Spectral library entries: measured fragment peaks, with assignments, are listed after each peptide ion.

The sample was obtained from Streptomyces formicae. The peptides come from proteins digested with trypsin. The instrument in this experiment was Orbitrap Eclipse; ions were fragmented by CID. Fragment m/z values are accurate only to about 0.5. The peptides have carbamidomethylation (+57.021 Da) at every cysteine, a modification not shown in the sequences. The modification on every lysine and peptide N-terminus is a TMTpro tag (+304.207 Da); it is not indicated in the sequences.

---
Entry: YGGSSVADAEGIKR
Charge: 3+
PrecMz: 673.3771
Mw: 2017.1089
mz: [389.27, 389.74, 420.23, 440.28, 468.26, 489.30, 489.83, 546.82, 582.28, 590.39, 603.43, 620.86, 621.42, 622.36, 637.73, 638.51, 645.34, 647.49, 651.20, 652.29, 654.33, 655.32, 658.58, 661.43, 664.19, 667.39, 738.39, 756.37, 775.89, 776.40, 777.49, 821.42, 822.41, 857.44, 857.90, 886.36, 893.94, 894.92, 895.52, 921.91, 922.46, 923.01, 923.60, 926.54, 929.01, 929.50, 929.98, 930.47, 930.98, 931.46, 931.94, 932.45, 932.97, 944.41, 945.00, 945.50, 945.94, 946.42, 977.63, 1041.49, 1042.46, 1163.65, 1241.53, 1242.55]
abundance: [17, 5, 3, 2, 9, 72, 19, 3, 3, 5, 3, 4, 2, 3, 4, 30, 3, 2, 3, 2, 3, 16, 2, 4, 7, 5, 3, 5, 16, 11, 5, 2, 3, 6, 3, 2, 5, 12, 9, 5, 11, 12, 7, 4, 17, 57, 40, 34, 72, 90, 100, 67, 20, 5, 5, 5, 6, 3, 5, 42, 14, 3, 8, 4]
annotation: ["y4^2", null, null, "a1", "b1", "y6^2", null, "y7^2", null, "y2-NH3", null, null, "b10^2", null, null, null, null, null, null, null, null, null, null, null, null, null, null, "b5", "y13^2", null, null, null, null, null, null, null, null, null, null, null, "b13^2", null, null, "b7", null, null, null, null, null, null, null, null, null, null, null, null, null, null, "y6", "b8", "b8 iso1", "y8", "b10", "b10 iso1"]
Probability: 99%

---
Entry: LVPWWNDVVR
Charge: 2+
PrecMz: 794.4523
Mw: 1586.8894
mz: [305.16, 373.24, 390.29, 417.37, 418.31, 419.23, 451.34, 489.39, 516.35, 517.40, 518.33, 579.42, 602.31, 699.36, 720.92, 721.36, 729.41, 736.90, 742.48, 744.51, 750.06, 750.49, 758.33, 759.07, 759.50, 763.72, 771.40, 773.25, 773.73, 776.38, 776.95, 785.43, 785.95, 788.36, 800.57, 806.48, 965.94, 974.54, 986.58, 1071.56, 1072.61, 1077.52, 1078.10, 1170.63, 1171.43, 1171.74, 1215.64, 1216.71, 1243.68, 1283.67, 1314.71, 1355.75, 1358.77, 1413.79, 1414.82, 1426.78, 1427.83, 1428.84, 1429.82, 1430.82, 1431.81, 1432.81, 1433.77, 1434.27]
abundance: [4, 10, 8, 2, 35, 3, 4, 5, 2, 52, 3, 2, 3, 3, 2, 2, 2, 4, 2, 2, 2, 2, 2, 4, 7, 2, 2, 2, 2, 8, 2, 2, 4, 2, 3, 2, 2, 2, 2, 100, 15, 3, 3, 29, 2, 3, 15, 2, 3, 3, 3, 2, 6, 6, 2, 7, 19, 9, 9, 16, 19, 35, 13, 2]
annotation: [null, "y3", "a1", null, "b1", "b1 iso1", null, "a2", null, "b2", "b2 iso1", null, "y5", null, null, null, null, null, null, null, null, null, null, null, null, null, null, null, null, null, null, "precursor-H2O^2", null, null, "b4", null, null, "y7", "b5", "y8", "y8 iso1", null, null, "y9", null, null, "b7", "b7 iso1", null, null, "b8", null, null, "b9", "b9 iso1", null, null, null, null, null, null, null, null, null]
Probability: 99%

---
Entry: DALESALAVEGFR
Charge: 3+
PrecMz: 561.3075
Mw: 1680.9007
mz: [233.17, 261.15, 322.16, 332.28, 367.13, 379.22, 380.17, 380.78, 388.36, 396.14, 401.85, 403.18, 414.26, 431.34, 432.29, 437.25, 437.78, 446.20, 446.76, 451.38, 460.27, 461.34, 487.79, 500.81, 502.79, 503.29, 508.31, 509.28, 517.35, 518.33, 526.55, 533.36, 538.33, 538.83, 539.43, 540.47, 543.34, 544.26, 552.36, 552.84, 587.46, 587.91, 588.40, 600.30, 604.33, 607.36, 608.31, 652.38, 652.90, 673.86, 674.32, 678.37, 679.38, 680.91, 681.42, 719.49, 733.45, 754.38, 755.10, 791.49, 792.39, 861.51, 891.47, 919.62]
abundance: [4, 10, 15, 6, 6, 49, 10, 4, 5, 5, 11, 8, 5, 14, 7, 41, 7, 27, 6, 10, 9, 5, 34, 10, 53, 21, 31, 7, 9, 5, 7, 11, 100, 37, 16, 5, 28, 8, 27, 7, 7, 65, 18, 4, 5, 54, 11, 45, 20, 10, 5, 35, 8, 20, 7, 6, 7, 12, 10, 18, 8, 25, 8, 7]
annotation: [null, null, "y2", null, null, "y3", "y3 iso1", null, null, null, null, null, null, null, null, "b6-H2O^2", null, "b6^2", null, null, null, null, null, null, "b7^2", null, "y4", "y4 iso1", null, null, null, null, "b8^2", null, null, null, null, null, null, null, null, "b9^2", null, null, "b3", "y5", "y5 iso1", "b10^2", null, null, null, "y6", "y6 iso1", "b11^2", null, null, "b4", "b12^2", null, "y7", "y7 iso1", null, "b6", null]
Probability: 99%